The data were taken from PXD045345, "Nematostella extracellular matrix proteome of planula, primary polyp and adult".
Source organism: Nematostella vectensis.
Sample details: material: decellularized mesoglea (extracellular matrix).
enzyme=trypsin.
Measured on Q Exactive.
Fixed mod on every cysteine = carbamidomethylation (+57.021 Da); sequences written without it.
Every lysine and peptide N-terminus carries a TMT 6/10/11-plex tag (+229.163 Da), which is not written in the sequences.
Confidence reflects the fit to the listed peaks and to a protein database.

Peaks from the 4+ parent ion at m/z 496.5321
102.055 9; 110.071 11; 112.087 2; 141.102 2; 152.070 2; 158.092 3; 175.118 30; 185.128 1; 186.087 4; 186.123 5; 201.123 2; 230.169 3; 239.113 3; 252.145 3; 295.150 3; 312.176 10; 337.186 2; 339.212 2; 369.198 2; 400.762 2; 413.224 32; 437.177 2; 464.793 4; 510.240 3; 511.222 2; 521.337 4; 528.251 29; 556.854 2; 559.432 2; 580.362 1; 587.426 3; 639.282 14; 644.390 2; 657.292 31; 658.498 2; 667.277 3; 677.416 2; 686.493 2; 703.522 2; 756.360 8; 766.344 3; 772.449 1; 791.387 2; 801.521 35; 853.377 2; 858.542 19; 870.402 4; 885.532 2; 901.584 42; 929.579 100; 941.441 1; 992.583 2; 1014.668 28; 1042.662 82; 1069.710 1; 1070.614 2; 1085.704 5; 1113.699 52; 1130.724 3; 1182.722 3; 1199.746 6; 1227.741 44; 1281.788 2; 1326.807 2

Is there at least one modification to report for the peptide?
None to report.

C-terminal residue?
Arginine [R].

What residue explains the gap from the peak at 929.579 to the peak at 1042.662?
The observed gap, 113.083, agrees with the residue mass of leucine or isoleucine (L/I), 113.084.

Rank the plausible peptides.
KVDGALANVEDTHR (0.99)

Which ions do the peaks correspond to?
929.579 (b(5)); 1042.662 (b(6)); 1113.699 (b(7)); 1227.741 (b(8)); 901.584 (a(5)); 801.521 (b(3)); 413.224 (y(3)); 657.292 (y(5)); 175.118 (y(1)); 528.251 (y(4)); 1014.668 (a(6)); 858.542 (b(4)); 639.282 (y(5)-H2O); 110.071 (H immonium); 312.176 (y(2)); 102.055 (E immonium); 756.360 (y(6)); 1199.746 (a(8)); 1085.704 (a(7)); 870.402 (y(7)); 186.087 (int(AN)); 239.113 (int(TH)); 295.150 (y(2)-NH3); 510.240 (y(4)-H2O); 158.092 (y(1)-NH3); 230.169 (cleaved tag); 587.426 (b(1)); 511.222 (y(4)-NH3); 1326.807 (b(9)); 112.087 (R-NH3 immonium); 686.493 (b(2)); 853.377 (y(7)-NH3); 559.432 (a(1)); 658.498 (a(2)); 941.441 (y(8)); 185.128 (int(AL))

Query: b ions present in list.
b1, b2, b3, b4, b5, b6, b7, b8 and b9.

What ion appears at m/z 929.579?
The m/z 929.579 peak is b(5), meaning the first 5 residues (KVDGA), charge 1+.

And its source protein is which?
Laminin subunit gamma-1 (NEMVEDRAFT_v1g119462, A7SIF3), residues 1528 to 1541.